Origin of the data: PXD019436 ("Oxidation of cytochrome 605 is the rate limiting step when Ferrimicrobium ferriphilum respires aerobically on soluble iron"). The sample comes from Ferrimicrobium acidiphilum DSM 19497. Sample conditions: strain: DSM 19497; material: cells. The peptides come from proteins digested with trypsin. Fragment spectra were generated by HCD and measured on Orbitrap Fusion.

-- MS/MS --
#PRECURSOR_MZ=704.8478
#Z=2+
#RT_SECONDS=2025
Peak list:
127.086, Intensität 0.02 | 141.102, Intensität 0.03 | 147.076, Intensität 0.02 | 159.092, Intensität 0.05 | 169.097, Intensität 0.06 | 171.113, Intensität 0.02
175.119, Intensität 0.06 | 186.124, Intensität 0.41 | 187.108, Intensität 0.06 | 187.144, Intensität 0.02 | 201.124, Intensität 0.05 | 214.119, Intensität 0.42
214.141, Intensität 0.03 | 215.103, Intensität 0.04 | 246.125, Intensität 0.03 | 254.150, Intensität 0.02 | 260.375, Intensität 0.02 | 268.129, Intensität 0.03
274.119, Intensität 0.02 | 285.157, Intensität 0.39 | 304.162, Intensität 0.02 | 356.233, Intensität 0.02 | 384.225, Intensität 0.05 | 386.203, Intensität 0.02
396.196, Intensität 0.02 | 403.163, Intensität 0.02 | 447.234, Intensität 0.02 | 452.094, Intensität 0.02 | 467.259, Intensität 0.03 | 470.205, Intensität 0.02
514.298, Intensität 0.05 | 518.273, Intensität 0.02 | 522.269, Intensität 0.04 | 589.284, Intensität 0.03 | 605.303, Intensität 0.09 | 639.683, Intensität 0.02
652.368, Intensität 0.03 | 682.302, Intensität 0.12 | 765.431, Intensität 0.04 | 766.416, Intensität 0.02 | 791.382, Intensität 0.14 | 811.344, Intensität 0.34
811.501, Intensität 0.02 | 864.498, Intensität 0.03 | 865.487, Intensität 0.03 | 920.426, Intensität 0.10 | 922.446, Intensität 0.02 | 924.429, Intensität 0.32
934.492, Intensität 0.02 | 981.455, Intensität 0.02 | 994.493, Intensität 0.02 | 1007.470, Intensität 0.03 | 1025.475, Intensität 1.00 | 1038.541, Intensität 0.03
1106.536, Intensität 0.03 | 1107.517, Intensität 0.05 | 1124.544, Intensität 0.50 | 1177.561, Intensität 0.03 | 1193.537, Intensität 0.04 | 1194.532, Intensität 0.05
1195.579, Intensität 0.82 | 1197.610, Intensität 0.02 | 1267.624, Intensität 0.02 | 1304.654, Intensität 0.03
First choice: NVAVTIEC(cam)FAER, probability 99%
Calculated monoisotopic mass: 1407.6816 Da | Precursor error: -0.4 ppm | Backbone bonds with an ion: 9 of 11 | Measured neutral mass: 1407.681 Da | Residues the ladder does not order: N1-V2, F9-A10
Fragment matches:
mz,ion
175.12,y1 +R
304.16,y2 +E
522.27,y4 +FA
682.30,y5 +C(cam)
811.34,y6 +E
924.43,y7 +I
1025.48,y8 +T
1124.54,y9 +V
1195.58,y10 +A
214.12,b2 +NV
285.16,b3 +A
384.23,b4 +V
1007.47,y8-H2O
1106.54,y9-H2O
1107.52,y9-NH3
1177.56,y10-H2O
589.28,y10-H2O++
268.13,b3-NH3
467.26,b5-H2O
186.12,a2
356.23,a4
171.11,internal-VA
201.12,internal-VT
403.16,internal-IEC(cam)